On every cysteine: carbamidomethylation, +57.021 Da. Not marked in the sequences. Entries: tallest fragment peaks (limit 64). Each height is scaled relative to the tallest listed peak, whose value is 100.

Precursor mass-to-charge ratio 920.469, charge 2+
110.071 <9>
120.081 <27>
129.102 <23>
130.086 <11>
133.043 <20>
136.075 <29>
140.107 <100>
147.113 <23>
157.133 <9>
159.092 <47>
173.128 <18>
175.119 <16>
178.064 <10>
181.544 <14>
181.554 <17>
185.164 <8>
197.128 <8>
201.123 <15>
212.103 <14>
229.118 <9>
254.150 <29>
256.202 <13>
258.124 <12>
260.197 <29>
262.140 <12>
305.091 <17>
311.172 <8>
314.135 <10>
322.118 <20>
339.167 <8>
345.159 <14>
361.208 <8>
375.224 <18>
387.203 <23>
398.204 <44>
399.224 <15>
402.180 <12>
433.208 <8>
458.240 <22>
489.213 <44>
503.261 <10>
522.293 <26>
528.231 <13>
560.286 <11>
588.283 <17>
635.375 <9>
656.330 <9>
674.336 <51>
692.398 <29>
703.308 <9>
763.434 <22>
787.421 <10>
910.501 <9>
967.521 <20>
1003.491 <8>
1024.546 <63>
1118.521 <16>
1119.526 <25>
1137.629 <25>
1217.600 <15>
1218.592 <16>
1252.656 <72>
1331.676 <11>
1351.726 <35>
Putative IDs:
  SGCK[Propionyl]VDLGGFAGLFDLK | 0.90
Modified residues: propionylation on K4
Calculated monoisotopic mass: 1838.9237 Da
Backbone bonds with an ion: 14 of 16
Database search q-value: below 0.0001
Protein's organism: Homo sapiens
Neutral mass: 1838.923 Da
Residues the ladder does not order: S1-C3
Ions assigned: 120.081 = imm. F, 129.102 = y1-H2O+, 130.086 = y1-NH3+, 133.043 = imm. C(cam), 147.113 = y1+, 260.197 = y2+, 305.091 = b3+, 375.224 = y3+, 399.224 = internal-K[Propionyl]VD, 402.180 = internal-GCK[Propionyl], 433.208 = internal-GLFD, 489.213 = b4+, 522.293 = y4+, 560.286 = a5+, 588.283 = b5+, 635.375 = y5+, 692.398 = y6+, 703.308 = b6+, 763.434 = y7+, 910.501 = y8+, 967.521 = y9+, 1024.546 = y10+, 1137.629 = y11+, 1252.656 = y12+, 1351.726 = y13+

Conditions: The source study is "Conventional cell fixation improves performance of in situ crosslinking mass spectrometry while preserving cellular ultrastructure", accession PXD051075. Species in the dataset: Escherichia coli and Homo sapiens. Digestion was done with trypsin. Peptides were fragmented with HCD and the spectra were recorded on Orbitrap Eclipse.